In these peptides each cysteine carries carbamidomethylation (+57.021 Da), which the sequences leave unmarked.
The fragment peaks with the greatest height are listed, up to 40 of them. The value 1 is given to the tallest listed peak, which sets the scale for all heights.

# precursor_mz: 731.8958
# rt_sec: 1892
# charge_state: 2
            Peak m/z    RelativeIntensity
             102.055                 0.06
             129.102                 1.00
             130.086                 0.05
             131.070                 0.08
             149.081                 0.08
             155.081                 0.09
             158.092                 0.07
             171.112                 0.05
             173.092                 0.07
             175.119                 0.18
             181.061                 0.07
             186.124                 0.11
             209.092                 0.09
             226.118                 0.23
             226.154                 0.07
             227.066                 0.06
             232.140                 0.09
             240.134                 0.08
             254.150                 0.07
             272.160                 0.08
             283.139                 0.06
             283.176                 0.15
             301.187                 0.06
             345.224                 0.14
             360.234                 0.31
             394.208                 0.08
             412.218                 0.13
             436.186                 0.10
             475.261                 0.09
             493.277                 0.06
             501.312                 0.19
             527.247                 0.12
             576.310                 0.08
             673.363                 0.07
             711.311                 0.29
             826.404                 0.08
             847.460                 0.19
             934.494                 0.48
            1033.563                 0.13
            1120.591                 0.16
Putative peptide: LGTASVSGTITN[Deamidated]GKR, 99%
Mods: deamidation on N12
Molecular formula: C60H107N19O23
Calculated mass: 1461.7787 Da
Mass error: -1.1 ppm
Explained intensity: 36%
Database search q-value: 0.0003
From protein: p21-activated protein kinase-interacting protein 1 (Pak1ip1, Q9DCE5)
Position in protein: 192-206
Protein's organism: Mus musculus
Residues the ladder does not order: L1-G2, G8-I10, G13-K14
Matched peaks:
m/z 934.494: y9+
m/z 360.234: y3+
m/z 847.460: y8+
m/z 175.119: y1+
m/z 1120.591: y11+
m/z 412.218: b5-H2O+
m/z 1033.563: y10+
m/z 475.261: y4+
m/z 576.310: y5+
m/z 272.160: b3+
m/z 158.092: y1-NH3+
m/z 254.150: b3-H2O+
m/z 171.112: b2+

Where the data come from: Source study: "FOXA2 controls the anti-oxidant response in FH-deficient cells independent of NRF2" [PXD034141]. The sample originates from Mus musculus. Sample conditions: strain: Fh1-/- clone 1 cell line; material: cells; genotype: Fh1 knockout; time: 48 hours culture; extract: RIME immunoprecipitation, on-bead tryptic digest. Digestion of the proteins employed trypsin. Fragmentation: HCD; instrument: Q Exactive HF.